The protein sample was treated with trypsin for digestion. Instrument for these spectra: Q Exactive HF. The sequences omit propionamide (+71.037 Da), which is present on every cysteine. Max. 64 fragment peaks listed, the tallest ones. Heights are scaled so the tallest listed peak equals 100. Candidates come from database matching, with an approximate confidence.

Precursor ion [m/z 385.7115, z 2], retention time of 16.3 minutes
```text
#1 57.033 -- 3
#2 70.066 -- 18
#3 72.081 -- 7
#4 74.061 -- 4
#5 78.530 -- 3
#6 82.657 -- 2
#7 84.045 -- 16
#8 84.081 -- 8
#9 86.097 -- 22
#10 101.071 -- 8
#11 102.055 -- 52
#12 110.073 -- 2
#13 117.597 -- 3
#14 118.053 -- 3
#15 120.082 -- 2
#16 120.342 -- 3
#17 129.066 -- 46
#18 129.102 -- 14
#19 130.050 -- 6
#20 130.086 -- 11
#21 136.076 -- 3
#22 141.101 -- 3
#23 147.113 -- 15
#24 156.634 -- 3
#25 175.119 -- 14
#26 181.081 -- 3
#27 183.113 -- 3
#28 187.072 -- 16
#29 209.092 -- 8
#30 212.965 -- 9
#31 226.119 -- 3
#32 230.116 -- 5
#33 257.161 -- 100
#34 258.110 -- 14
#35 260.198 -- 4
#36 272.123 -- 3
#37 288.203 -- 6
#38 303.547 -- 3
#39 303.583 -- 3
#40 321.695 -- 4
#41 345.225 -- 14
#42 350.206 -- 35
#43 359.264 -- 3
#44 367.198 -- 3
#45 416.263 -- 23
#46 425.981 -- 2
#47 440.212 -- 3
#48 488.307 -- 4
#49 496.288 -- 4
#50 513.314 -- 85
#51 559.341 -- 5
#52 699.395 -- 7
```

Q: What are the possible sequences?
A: AGEPAGLR
Estimated probability: 99%

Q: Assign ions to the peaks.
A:
70.066 immonium P
84.045 immonium E-H2O
86.097 immonium L/I
101.071 a2
102.055 immonium E
129.066 b2
175.119 y1
187.072 int GE
226.119 int PAG
230.116 a3
257.161 y5 2+
258.110 b3
288.203 y2
345.225 y3
416.263 y4
496.288 y5-NH3
513.314 y5

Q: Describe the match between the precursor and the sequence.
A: The error is +0.3 ppm relative to the theoretical m/z of 385.7114.

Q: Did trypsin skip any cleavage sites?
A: No, none.

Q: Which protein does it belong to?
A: Coatomer subunit zeta (COPZ2, A0AAA9TP39), residues 30 to 37.